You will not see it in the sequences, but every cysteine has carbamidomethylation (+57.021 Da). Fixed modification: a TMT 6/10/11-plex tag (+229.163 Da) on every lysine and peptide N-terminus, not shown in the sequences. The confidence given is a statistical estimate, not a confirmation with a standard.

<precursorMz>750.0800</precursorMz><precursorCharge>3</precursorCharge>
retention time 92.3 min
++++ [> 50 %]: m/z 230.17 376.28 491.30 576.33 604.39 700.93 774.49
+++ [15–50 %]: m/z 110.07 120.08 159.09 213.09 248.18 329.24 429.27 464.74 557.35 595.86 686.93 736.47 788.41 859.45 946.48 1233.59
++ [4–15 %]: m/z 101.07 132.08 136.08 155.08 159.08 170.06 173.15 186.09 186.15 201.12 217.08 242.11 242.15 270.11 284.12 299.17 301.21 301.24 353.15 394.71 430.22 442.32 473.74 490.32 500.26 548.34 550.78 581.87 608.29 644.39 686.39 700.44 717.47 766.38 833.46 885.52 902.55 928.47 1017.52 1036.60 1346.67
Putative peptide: AQFPDASATDLQGLIDK
How sure: 0.99
Precursor mass error: +1.3 ppm
Explained intensity: 61%
Backbone bonds with an ion: 14 of 16
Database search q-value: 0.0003
Protein match: Vitamin D-binding protein (GC, A0A8P0TJY2)
Taxon: Canis lupus
Fragment assignments: 376.28 (y1) | 491.30 (y2) | 604.39 (y3) | 717.47 (y4) | 774.49 (y5) | 902.55 (y6) | 301.21 (b1) | 429.27 (b2) | 576.33 (b3) | 788.41 (b5) | 859.45 (b6) | 946.48 (b7) | 1017.52 (b8) | 1233.59 (b10) | 1346.67 (b11) | 885.52 (y6-NH3) | 686.39 (y11-H2O++) | 928.47 (b7-H2O) | 548.34 (a3) | 159.08 (AS internal) | 186.09 (QG internal) | 213.09 (PD internal) | 217.08 (TD internal) | 242.15 (LQ internal) | 284.12 (PDA internal) | 299.17 (LQG internal) | 101.07 (immonium Q) | 120.08 (immonium F) | 230.17 (tag ion)

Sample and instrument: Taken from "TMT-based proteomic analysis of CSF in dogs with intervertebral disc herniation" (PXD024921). The material is from Canis lupus familiaris. CSF proteins (35 µg) reduced, alkylated, acetone-precipitated, trypsin-digested, TMT 10-plex labelled with pooled internal standard (131); nano-LC on 50 cm PepMap C18, 120 min gradient, Q Exactive Plus positive DDA Top8. Recorded for this sample: material: cerebrospinal fluid; multiplexed groups: intervertebral disc herniation and healthy control, with pooled internal standard. The digesting enzyme was trypsin. MS used: Q Exactive Plus.